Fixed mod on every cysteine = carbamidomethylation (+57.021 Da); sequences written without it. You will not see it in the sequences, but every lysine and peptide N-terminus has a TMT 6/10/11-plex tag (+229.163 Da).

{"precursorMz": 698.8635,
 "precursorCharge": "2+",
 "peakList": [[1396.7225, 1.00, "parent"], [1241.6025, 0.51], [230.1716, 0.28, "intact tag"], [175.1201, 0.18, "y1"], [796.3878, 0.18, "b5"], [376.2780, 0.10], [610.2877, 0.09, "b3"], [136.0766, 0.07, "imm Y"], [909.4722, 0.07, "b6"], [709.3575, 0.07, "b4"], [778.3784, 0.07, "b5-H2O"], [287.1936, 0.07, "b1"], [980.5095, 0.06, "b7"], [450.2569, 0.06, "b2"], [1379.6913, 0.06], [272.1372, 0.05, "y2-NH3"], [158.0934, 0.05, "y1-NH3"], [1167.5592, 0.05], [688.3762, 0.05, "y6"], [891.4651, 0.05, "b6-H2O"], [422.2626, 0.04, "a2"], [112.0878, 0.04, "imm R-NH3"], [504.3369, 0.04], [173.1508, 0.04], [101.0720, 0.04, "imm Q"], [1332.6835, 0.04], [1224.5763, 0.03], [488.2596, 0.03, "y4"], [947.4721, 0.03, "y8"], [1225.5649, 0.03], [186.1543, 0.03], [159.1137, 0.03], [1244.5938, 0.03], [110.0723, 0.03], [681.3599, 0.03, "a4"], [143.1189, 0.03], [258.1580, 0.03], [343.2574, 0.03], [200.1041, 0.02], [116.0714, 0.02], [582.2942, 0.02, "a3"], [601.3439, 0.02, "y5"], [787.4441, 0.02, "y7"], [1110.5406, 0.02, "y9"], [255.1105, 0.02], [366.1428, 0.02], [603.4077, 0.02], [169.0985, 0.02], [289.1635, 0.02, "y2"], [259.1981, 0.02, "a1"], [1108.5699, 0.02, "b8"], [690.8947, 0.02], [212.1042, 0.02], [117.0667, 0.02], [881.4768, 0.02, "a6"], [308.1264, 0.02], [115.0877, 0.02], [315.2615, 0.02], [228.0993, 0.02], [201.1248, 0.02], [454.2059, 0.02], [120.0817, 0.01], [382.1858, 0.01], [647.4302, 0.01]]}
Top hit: GYCVSIAQNR
Posterior probability: 99%
Mods: only the fixed ones
Chemical formula: C56[13C]4H98N17[15N]O18S
Monoisotopic mass: 1395.7132 Da
Error: -0.5 ppm
Intensity explained: 66%
Backbone bonds with an ion: 9 of 9
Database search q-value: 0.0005
Protein's organism: Cupriavidus necator
Precursor neutral mass: 1395.712 Da
Order taken from the database: none

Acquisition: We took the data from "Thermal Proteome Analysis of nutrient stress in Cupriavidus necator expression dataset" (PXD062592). The sample originates from Cupriavidus necator H16. Recorded for this sample: strain: H16; material: cells. Protein digestion was performed with trypsin. Tandem mass spectra were obtained on Q Exactive. Fragments with a clear isotope pattern were recalculated as singly charged ions.